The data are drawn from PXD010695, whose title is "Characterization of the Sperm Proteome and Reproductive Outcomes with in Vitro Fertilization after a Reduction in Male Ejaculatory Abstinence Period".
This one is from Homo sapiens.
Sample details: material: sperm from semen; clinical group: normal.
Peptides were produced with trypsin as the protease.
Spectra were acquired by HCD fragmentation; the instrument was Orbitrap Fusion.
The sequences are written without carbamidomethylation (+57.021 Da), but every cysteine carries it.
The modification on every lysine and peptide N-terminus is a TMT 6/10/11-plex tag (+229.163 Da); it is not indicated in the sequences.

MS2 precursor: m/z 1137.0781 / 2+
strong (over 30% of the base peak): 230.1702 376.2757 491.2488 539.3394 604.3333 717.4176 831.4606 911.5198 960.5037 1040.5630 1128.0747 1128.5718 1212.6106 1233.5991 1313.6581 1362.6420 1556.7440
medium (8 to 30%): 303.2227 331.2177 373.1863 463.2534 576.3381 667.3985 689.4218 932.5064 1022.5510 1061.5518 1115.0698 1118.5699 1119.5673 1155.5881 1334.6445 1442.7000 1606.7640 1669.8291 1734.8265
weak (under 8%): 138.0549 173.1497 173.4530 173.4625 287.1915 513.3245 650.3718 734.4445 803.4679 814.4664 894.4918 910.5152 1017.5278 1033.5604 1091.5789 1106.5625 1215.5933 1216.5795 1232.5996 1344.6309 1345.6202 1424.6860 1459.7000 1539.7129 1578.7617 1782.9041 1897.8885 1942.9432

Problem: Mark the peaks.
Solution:
230.1702	tag ion
303.2227	a1
331.2177	b1
373.1863	int(PFQ)
376.2757	y1
463.2534	a2
491.2488	b2
539.3394	y2
576.3381	a3
604.3333	b3
650.3718	y3-NH3
667.3985	y3
689.4218	a4
717.4176	b4
803.4679	a5
814.4664	y4
831.4606	b5
894.4918	y5-NH3
911.5198	y5
932.5064	a6
960.5037	b6
1022.5510	y6-H2O
1033.5604	a7
1040.5630	y6
1061.5518	b7
1118.5699	b8
1119.5673	b8 isotope
1128.0747	p-H2O(2+)
1128.5718	p-NH3(2+)
1155.5881	y7
1212.6106	y8
1215.5933	b9-H2O
1216.5795	b9-NH3
1233.5991	b9
1313.6581	y9
1334.6445	a10
1344.6309	b10-H2O
1345.6202	b10-NH3
1362.6420	b10
1424.6860	y10-H2O
1442.7000	y10
1459.7000	b11
1539.7129	y11-NH3
1556.7440	y11
1578.7617	a12
1606.7640	b12
1669.8291	y12
1734.8265	b13
1782.9041	y13
1897.8885	b14
1942.9432	y14

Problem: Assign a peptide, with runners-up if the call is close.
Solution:
1. TCLLNETGDEPFQYK: 0.99

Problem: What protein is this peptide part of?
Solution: Glutamine synthetase (GLUL, P15104), residues 358 to 372.

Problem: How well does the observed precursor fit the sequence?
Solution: Compared with the calculated m/z (1137.0798), the error amounts to -1.5 ppm.

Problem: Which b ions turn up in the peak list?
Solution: b1, b2, b3, b4, b5, b6, b7, b8, b9, b10, b11, b12, b13 and b14.

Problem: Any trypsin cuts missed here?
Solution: None were missed.